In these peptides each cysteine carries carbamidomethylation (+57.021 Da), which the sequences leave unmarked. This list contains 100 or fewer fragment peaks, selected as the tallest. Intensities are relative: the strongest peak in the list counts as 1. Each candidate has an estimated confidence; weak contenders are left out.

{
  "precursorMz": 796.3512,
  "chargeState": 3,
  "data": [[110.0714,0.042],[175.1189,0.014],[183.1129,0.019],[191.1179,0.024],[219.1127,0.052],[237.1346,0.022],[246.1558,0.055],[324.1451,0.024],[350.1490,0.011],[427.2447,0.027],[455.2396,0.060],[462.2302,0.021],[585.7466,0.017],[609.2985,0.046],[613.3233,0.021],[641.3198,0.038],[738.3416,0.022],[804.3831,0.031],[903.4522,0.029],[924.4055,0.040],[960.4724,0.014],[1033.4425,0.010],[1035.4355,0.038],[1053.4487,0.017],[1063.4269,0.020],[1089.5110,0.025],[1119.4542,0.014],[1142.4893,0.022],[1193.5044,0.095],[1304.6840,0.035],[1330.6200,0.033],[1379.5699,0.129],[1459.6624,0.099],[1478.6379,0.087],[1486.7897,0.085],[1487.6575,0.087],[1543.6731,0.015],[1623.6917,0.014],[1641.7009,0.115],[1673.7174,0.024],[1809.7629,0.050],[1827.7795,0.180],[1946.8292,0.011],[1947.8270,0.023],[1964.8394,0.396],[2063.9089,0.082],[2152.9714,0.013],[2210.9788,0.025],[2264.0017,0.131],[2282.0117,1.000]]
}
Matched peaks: no assignments
Top candidate: unassigned

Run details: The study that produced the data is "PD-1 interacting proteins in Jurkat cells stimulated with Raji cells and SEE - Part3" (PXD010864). Sample from Homo sapiens. Affinity purification-mass spectrometry of Twin-Strep-tagged PD-1 expressed in Jurkat T cells to define the PD-1 interactome after contact with Raji B cells, with or without PD-L1 and the superantigen SEE. Cells were lysed before or 2 and 5 min after contact, with untagged PD-1 Jurkat cells as specificity controls, in three biological replicates. The runs here are peak lists from data-dependent runs used for spectral library building. Sample details: strain: Jurkat T cells with Raji B cells; material: cell lysate; extract: Strep-Tactin affinity purification of PD-1 complexes. Digestion enzyme: trypsin. Measured on Orbitrap Fusion Lumos. Charge deconvolution was applied to those fragments whose charge was readable.